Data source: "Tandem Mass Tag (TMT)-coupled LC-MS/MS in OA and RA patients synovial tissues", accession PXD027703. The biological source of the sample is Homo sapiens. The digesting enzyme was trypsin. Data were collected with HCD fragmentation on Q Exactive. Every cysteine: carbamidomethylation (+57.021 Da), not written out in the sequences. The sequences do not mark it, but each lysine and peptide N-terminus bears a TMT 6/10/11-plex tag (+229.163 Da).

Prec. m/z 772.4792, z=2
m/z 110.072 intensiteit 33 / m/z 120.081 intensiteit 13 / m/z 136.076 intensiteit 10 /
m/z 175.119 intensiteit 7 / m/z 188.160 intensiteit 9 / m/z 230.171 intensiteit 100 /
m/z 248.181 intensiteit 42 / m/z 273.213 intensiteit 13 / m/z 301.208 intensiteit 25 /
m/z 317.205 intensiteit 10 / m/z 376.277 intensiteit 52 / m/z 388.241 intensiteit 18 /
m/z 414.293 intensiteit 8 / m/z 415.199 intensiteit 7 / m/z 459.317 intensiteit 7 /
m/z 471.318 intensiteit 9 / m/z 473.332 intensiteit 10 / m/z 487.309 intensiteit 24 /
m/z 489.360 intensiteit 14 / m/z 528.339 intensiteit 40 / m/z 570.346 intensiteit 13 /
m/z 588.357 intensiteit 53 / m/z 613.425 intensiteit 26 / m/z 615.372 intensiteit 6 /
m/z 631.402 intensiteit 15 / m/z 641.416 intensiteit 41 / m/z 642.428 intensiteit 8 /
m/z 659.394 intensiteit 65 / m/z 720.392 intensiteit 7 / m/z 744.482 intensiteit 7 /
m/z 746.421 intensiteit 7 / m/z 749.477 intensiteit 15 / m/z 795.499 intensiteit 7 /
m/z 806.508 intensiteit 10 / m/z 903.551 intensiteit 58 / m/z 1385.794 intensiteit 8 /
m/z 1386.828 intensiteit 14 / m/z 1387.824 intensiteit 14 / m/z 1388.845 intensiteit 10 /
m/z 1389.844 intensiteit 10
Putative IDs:
1. ALGGLPGPYIK: 0.90
Molecular formula: C68[13C]8H124N14[15N]2O17
Calculated monoisotopic mass: 1542.9539 Da
Explained intensity: 51%
Neutral mass: 1542.944 Da
Peptide ends: one end was not made by the enzyme
Order taken from the database: P8-Y9
Peak annotations: 230.17 tag ion, 903.55 y6, 376.28 y1, 641.42 b5, 528.34 b4, 613.43 a5, 301.21 b1, 749.48 y4, 489.36 y2, 273.21 a1, 136.08 immonium Y, 806.51 y5, 471.32 b3, 414.29 b2, 795.50 b7, 415.20 int PGPY